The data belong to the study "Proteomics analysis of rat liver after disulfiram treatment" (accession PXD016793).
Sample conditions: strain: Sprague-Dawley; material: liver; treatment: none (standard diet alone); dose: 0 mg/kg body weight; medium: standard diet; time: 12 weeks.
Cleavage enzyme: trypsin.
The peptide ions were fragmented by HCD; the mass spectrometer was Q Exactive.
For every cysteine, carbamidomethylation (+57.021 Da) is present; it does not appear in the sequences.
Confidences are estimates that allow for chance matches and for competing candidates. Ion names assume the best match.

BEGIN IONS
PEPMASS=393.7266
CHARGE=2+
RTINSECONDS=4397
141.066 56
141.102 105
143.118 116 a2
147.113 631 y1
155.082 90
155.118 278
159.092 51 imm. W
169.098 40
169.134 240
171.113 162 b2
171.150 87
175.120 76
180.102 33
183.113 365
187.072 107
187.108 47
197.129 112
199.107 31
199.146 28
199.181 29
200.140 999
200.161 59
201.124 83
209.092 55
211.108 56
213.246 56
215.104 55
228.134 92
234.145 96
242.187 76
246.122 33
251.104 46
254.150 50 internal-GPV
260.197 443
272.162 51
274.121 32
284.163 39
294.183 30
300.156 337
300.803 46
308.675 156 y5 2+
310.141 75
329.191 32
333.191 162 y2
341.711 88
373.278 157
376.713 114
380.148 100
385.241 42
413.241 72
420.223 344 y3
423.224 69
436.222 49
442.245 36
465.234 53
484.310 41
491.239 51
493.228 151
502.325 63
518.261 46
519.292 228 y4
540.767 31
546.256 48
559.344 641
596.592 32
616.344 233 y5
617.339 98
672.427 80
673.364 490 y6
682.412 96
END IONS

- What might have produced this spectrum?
  LGPVSWK
Confidence: 90%

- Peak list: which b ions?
  b2.

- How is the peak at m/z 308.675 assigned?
  m/z 308.675 represents y5 2+, namely the last 5 residues (PVSWK), charge 2+.

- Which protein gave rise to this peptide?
  Similar to SCO cytochrome oxidase deficient homolog 1 (Yeast) (Predicted) (Sco1, A6HFH6), residues 73 to 79.

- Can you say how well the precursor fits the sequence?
  By calculation the m/z is 393.7291, which means an error of -6.3 ppm.